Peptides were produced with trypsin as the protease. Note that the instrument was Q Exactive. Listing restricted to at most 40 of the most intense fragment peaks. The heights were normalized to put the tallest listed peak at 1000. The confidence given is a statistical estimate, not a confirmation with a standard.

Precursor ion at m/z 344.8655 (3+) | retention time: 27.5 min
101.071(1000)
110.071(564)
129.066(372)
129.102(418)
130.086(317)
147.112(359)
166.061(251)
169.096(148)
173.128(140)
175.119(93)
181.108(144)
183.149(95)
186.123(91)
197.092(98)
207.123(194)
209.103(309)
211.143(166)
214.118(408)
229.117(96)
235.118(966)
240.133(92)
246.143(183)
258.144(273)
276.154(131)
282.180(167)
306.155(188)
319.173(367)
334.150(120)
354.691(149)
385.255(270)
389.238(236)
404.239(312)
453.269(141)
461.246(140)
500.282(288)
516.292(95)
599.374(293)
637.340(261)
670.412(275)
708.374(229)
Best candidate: GAPHAPLLEK (prob. 99%)
PTMs: none
Calculated monoisotopic mass: 1031.5764 Da
Mass error: -1.7 ppm
Explained intensity: 49%
Labelled peaks:
m/z 101.071: a2+
m/z 110.071: imm. H
m/z 129.066: b2+
m/z 129.102: y1-H2O+
m/z 130.086: y1-NH3+
m/z 147.112: y1+
m/z 258.144: y2-H2O+
m/z 276.154: y2+
m/z 282.180: int. APL
m/z 306.155: int. APH
m/z 389.238: y3+
m/z 404.239: y7++
m/z 453.269: int. PLLE
m/z 516.292: int. PHAPL
m/z 599.374: y5+
m/z 670.412: y6+